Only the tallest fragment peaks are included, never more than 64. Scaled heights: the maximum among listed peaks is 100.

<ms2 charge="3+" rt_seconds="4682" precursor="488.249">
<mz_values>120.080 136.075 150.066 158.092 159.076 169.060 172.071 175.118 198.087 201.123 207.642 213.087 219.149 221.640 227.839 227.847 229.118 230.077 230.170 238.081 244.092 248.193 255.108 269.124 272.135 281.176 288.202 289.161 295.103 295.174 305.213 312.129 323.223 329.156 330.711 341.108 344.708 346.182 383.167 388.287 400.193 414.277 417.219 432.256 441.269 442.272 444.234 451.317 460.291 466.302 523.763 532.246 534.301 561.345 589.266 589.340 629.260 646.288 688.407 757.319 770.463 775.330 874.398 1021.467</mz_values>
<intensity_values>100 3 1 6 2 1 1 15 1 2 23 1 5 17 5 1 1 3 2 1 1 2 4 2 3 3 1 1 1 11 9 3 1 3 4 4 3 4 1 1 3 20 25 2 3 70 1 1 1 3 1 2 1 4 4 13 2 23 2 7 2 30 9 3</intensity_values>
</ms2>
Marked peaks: 175.118 is y1 +R, 289.161 is y2 +N, 346.182 is y3 +G, 417.219 is y4 +A, 532.246 is y5 +D, 589.266 is y6 +G, 646.288 is y7 +G, 775.330 is y8 +E, 874.398 is y9 +V, 1021.467 is y10 +F, 442.272 is b1 +[TMTpro]-H, 221.640 is b1²⁺, 589.340 is b2 +F, 295.174 is b2²⁺, 688.407 is b3 +V, 344.708 is b3²⁺, 523.763 is b7²⁺, 158.092 is y1-NH3, 272.135 is y2-NH3, 329.156 is y3-NH3, 400.193 is y4-NH3, 629.260 is y7-NH3, 757.319 is y8-H2O, 414.277 is a1, 561.345 is a2, 172.071 is GN internal, 201.123 is VE-CO internal, 229.118 is VE internal, 230.077 is GGD internal, 244.092 is EGG internal, 120.080 is F immonium, 305.213 is cleaved tag
Sequences that fit:
1) [TMTpro]-HFVEGGDAGNR: 99%
Modifications: a TMTpro tag on the N-terminus
Formula: C56[13C]7H96N18[15N]2O20
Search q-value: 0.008
Measured neutral mass: 1461.725 Da

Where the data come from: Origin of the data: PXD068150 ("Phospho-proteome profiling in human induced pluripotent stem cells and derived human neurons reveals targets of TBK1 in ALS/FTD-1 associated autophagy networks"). Biological source: Homo sapiens. Sample details: method: TMTpro 18-plex, Orbitrap HCD MS2. The peptides come from proteins digested with trypsin. Fragment ions were generated by HCD.